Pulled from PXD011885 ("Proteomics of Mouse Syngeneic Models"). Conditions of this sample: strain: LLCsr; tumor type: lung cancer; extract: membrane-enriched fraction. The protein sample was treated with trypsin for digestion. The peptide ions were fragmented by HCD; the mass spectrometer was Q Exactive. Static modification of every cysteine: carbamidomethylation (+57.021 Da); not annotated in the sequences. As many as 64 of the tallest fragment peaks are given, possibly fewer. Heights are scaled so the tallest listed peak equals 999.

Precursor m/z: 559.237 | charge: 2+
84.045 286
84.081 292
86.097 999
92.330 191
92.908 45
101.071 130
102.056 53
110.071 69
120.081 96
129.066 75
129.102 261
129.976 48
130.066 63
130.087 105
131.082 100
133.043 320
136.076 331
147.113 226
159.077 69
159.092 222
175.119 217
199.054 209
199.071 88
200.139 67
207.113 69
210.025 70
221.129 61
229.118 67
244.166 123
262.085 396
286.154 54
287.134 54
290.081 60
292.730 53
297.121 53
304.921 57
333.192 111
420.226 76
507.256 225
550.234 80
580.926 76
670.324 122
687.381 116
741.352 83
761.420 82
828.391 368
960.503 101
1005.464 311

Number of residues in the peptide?
Number of residues: 9.

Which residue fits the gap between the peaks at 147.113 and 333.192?
With a residue mass of 186.079, tryptophan (W) matches the gap of 186.079.

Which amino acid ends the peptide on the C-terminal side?
Lysine, K.

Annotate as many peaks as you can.
147.113 (y1 +K), 333.192 (y2 +W), 420.226 (y3 +S), 507.256 (y4 +S), 670.324 (y5 +Y), 741.352 (y6 +A), 828.391 (y7 +S), 290.081 (b2 +CE), 129.102 (y1-H2O), 130.087 (y1-NH3), 133.043 (a1), 262.085 (a2), 550.234 (prec-H2O++), 84.045 (E-H2O immonium), 84.081 (K-NH3 immonium), 102.056 (E immonium), 136.076 (Y immonium), 159.092 (W immonium)

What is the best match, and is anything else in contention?
- CESAYSSWK | 99%